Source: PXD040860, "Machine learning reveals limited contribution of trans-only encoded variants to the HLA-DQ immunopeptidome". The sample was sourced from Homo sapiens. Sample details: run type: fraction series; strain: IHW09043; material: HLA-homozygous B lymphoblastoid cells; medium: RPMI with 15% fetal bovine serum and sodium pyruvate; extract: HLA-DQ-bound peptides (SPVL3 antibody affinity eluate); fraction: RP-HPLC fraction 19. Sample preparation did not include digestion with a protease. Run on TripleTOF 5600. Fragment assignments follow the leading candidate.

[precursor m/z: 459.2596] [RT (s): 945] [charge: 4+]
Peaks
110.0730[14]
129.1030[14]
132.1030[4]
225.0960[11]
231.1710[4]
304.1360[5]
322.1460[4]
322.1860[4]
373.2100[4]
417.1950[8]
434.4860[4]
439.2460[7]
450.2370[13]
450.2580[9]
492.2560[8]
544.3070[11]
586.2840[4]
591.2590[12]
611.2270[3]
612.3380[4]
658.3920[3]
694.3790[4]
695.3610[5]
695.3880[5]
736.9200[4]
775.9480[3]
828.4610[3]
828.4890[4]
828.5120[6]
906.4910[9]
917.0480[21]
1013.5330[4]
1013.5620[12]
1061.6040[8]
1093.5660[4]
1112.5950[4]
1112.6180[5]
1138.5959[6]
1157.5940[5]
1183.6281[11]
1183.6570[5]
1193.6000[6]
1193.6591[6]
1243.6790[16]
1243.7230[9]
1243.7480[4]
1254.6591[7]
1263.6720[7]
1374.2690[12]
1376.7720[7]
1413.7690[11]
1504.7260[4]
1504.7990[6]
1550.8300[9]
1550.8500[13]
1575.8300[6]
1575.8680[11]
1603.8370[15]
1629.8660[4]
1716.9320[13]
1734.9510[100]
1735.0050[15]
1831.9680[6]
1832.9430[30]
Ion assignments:
mz,ion
132.1030,y1 +I
231.1710,y2 +V
1243.6790,y12
1550.8500,y15 +HAV
775.9480,y15 2+
1734.9510,y17 +PS
492.2560,b5
1603.8370,b16
450.2370,y9-H2O 2+
1716.9320,y17-H2O
450.2580,b9-H2O 2+
1575.8680,a16
110.0730,imm H
Rank 1: VPSHAVVARTVGGKEDVI (90%)
PTMs: none
Monoisotopic mass: 1833.0108 Da
Mass error: -0.8 ppm
Matched intensity: 37%
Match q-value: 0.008
From protein: Serotransferrin (TF, Q29443)
Precursor neutral mass: 1833.009 Da
Stretches of unproven order: P2-S3, H4-A5, V7-D16